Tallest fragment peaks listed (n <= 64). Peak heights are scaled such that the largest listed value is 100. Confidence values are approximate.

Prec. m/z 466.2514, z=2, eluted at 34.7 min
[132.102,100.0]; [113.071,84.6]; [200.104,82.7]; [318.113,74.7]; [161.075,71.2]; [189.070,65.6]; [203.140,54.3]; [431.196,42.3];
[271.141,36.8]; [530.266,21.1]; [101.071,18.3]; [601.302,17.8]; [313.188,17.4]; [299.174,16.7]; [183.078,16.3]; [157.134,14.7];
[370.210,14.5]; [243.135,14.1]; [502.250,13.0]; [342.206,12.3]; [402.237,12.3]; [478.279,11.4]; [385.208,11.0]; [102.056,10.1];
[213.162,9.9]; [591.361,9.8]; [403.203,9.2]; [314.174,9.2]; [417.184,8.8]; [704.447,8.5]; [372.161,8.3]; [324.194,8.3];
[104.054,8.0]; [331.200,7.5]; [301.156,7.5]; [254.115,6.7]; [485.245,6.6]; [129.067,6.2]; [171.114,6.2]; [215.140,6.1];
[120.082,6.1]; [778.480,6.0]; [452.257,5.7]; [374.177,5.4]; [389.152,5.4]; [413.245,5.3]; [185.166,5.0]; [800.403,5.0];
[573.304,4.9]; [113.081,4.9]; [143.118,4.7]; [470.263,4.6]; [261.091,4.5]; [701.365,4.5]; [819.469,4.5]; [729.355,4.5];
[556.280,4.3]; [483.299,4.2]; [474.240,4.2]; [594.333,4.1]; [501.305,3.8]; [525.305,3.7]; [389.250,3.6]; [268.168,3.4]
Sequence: GMELVAQAI
Conf.: almost certain
Mods: none; Formula: C40H70N10O13S; Precursor error: +4.1 ppm; Explained intensity: 74%; Residues the ladder does not order: G1-M2
Fragment annotation: {"imm(Q)": 101.071, "imm(E)": 102.056, "imm(M)": 104.054, "y1": 132.102, "internal-VA-CO": 143.118, "a2": 161.075, "internal-VA": 171.114, "internal-LV-CO": 185.166, "b2": 189.070, "internal-AQ": 200.104, "y2": 203.140, "internal-LV": 213.162, "internal-EL-CO": 215.140, "internal-EL": 243.135, "internal-ME": 261.091, "internal-AQA": 271.141, "internal-VAQ": 299.174, "y3-H2O": 313.188, "y3-NH3": 314.174, "b3": 318.113, "internal-ELV-H2O": 324.194, "y3": 331.200, "internal-ELV": 342.206, "internal-VAQA": 370.210, "internal-MEL": 374.177, "y4-NH3": 385.208, "y4": 402.237, "a4": 403.203, "b4": 431.196, "y5": 501.305, "b5": 530.266, "b6": 601.302, "a7": 701.365, "b7": 729.355, "b8": 800.403}

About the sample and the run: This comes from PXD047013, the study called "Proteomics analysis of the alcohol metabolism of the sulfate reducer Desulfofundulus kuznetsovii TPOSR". Organism(s): Desulfofundulus sp. TPOSR. Experimental condition: strain: TPOSR (DSM 110707); genome: GCF_011393055.1; material: cells; treatment: lactate (20 mM) as electron donor; time: mid-exponential phase. Enzymatic digestion was performed using trypsin. The mass spectrometer used was Orbitrap Exploris 480, with HCD as the fragmentation method.